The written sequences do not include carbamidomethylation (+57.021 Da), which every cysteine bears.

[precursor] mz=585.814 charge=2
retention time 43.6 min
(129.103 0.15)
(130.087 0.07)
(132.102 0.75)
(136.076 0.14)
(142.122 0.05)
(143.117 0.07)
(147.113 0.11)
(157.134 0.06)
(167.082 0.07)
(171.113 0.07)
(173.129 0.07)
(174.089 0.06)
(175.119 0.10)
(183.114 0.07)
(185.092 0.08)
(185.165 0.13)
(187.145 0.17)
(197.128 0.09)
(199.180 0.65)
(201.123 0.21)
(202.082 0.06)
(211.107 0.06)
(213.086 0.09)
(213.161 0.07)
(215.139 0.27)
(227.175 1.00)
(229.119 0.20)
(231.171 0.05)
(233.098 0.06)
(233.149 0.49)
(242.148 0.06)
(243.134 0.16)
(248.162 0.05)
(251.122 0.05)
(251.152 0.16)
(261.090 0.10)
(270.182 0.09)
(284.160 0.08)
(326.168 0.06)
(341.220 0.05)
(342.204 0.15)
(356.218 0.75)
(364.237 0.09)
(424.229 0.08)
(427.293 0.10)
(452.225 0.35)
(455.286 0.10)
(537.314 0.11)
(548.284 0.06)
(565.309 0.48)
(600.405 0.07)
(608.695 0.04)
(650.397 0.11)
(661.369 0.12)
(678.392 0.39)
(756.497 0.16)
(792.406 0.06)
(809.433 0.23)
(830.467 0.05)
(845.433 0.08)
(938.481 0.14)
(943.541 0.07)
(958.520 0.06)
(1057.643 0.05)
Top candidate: NSLHLLMETL
Confidence in the match: 99%
Modified residues: none
Formula: C51H87N13O16S
Calculated mass: 1169.6114 Da
Share of listed intensity explained: 37%
Cleavages seen: 7 of 9
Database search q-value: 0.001
Source protein: Unconventional myosin-Va (MYO5A, Q9Y4I1)
Position in protein: 641-650
Species: Homo sapiens
Precursor neutral mass: 1169.613 Da
Termini: one end was not made by the enzyme
Order not shown by the fragments: N1-S2, L3-H4
Assigned peaks:
132.102 → y1
174.089 → a2
202.082 → b2
215.139 → y2-H2O
233.149 → y2
364.237 → internal LHL
424.229 → a4
452.225 → b4
537.314 → a5
548.284 → b5-NH3
565.309 → b5
650.397 → a6
661.369 → b6-NH3
678.392 → b6
792.406 → b7-NH3
809.433 → b7
938.481 → b8

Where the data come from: Sample organism: Homo sapiens. Conditions of this sample: strain: HEK293T; material: cells; genotype: overexpression of GFP-USF2; treatment: GFP-Trap pull-down (bait GFP-USF2); extract: GFP-Trap eluate. The digestion used trypsin. The measurements used Orbitrap Exploris 240 as the mass spectrometer and HCD for fragmentation.